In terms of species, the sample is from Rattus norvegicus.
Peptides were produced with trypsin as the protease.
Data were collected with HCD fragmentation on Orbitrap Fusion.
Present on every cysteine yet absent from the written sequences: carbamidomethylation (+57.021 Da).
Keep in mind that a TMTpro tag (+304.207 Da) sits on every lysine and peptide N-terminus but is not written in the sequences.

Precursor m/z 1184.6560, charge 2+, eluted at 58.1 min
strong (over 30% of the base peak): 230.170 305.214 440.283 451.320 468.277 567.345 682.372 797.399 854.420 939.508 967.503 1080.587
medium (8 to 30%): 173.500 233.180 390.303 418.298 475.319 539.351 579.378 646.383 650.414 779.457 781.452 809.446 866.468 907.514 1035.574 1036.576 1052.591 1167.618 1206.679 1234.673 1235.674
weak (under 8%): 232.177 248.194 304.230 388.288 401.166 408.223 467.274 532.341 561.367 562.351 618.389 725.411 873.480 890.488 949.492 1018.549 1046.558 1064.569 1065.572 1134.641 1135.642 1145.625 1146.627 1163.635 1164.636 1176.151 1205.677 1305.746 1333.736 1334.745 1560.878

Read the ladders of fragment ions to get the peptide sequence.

Precursor (2+) at m/z 1184.6560: neutral mass 2367.297 Da.

From a start of water plus a proton (19.018), the y ions read from the C-terminal end:
y1 451.320: +432.302 = K(+304.21)
y2 579.378: +128.058 = Q
y3 650.414: +71.036 = A
y4 779.457: +129.043 = E
y5 907.514: +128.057 = Q
y6 1035.574: +128.060 = Q
y7 1134.641: +99.067 = V
y8 1205.677: +71.036 = A
Remainder from the last y ion to MH+: 1162.63 = residues not identified by this step

Reading the b ions from the N-terminus, with a proton (1.007) as the start:
b1 418.298: +417.291 = L/I with the terminal +304.21
b2 475.319: +57.021 = G
b3 532.341: +57.022 = G
b4 646.383: +114.042 = N
b5 809.446: +163.063 = Y
b6 866.468: +57.022 = G
b8 1064.569: +198.101 = a gap (could be P + T, in either order)
b9 1163.635: +99.066 = V
b10 1234.673: +71.038 = A
b11 1333.736: +99.063 = V

These singly charged ions give only part of the sequence: LGGNYG[198.101 Da]VAVQQEAQK. L is written for L/I.

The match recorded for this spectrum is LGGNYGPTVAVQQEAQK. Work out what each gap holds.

198.101 Da is PT, whose residues add up to 198.100.
The peptide's calculated mass is 2367.304 Da.

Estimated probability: 99%
Interpreted peaks:
* 305.21 = intact tag
* 390.30 = a1
* 418.30 = b1
* 451.32 = y1
* 468.28 = internal PTVAV
* 475.32 = b2
* 532.34 = b3
* 561.37 = y2-H2O
* 562.35 = y2-NH3
* 579.38 = y2
* 618.39 = a4
* 646.38 = b4
* 650.41 = y3
* 779.46 = y4
* 781.45 = a5
* 809.45 = b5
* 866.47 = b6
* 890.49 = y5-NH3
* 907.51 = y5
* 967.50 = y16-NH3^2
* 1018.55 = y6-NH3
* 1035.57 = y6
* 1036.58 = a8
* 1046.56 = b8-H2O
* 1064.57 = b8
* 1065.57 = b8 M+1
* 1134.64 = y7
* 1135.64 = a9
* 1145.63 = b9-H2O
* 1146.63 = b9-H2O M+1
* 1163.64 = b9
* 1164.64 = b9 M+1
* 1176.15 = p-NH3^2
* 1205.68 = y8
* 1206.68 = a10
* 1234.67 = b10
* 1235.67 = b10 M+1
* 1305.75 = a11
* 1333.74 = b11
* 1334.75 = b11 M+1